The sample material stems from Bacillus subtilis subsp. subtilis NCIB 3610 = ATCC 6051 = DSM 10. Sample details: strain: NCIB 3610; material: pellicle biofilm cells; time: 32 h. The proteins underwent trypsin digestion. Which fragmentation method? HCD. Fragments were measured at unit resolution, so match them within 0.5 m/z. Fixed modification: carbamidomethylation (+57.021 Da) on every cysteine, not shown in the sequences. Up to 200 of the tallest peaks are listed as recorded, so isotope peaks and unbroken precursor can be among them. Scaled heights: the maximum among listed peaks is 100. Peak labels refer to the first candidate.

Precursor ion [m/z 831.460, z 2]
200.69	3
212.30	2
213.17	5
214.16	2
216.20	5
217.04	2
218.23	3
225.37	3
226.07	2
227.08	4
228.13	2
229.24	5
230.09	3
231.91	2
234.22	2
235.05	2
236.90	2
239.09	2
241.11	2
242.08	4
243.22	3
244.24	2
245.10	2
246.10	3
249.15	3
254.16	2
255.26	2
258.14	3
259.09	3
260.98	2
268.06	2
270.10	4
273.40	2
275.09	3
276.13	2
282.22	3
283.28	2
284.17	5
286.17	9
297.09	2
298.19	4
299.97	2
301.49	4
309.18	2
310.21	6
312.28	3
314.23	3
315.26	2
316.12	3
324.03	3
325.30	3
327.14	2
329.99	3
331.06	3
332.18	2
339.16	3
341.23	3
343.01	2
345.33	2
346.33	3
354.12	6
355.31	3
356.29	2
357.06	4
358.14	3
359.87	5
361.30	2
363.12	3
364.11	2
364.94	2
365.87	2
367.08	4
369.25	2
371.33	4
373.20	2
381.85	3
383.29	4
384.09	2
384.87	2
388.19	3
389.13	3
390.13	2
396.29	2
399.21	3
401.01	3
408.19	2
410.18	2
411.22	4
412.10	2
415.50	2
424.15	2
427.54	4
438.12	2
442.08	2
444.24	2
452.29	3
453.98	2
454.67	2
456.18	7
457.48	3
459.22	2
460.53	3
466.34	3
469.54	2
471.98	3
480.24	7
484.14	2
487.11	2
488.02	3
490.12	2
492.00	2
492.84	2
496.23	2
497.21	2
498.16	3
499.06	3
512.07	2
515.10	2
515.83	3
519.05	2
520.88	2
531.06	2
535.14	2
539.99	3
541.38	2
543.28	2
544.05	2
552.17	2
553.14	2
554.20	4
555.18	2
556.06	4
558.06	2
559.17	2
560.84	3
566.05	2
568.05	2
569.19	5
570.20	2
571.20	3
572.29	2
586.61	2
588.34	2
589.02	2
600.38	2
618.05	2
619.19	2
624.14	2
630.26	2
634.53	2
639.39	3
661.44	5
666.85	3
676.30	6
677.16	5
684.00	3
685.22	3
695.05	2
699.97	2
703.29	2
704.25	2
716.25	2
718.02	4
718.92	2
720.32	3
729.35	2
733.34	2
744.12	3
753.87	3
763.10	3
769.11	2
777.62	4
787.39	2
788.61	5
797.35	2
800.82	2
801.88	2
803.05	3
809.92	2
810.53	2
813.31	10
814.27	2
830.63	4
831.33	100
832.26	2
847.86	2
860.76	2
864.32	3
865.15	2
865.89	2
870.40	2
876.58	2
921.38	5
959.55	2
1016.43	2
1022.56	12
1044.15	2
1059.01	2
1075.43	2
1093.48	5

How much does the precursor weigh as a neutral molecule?
The neutral mass is 1660.905 Da, from (m/z − 1.00728) × 2.

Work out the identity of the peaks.
258.14 a3, 268.06 b3-H2O, 286.17 b3, 310.21 y2, 399.21 b4, 456.18 b5, 480.24 y4, 569.19 b6, 570.20 b6 M+1, 676.30 y6, 777.62 y7, 864.32 y8, 921.38 y9, 1022.56 y10, 1093.48 y11

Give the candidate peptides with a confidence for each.
DAVLGLATGSTPVGLYK
Estimated confidence: confident

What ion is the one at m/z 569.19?
The annotation at m/z 569.19 is b6, which stands for the first 6 residues (DAVLGL), charge 1+.

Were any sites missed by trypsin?
Missed cleavages: none.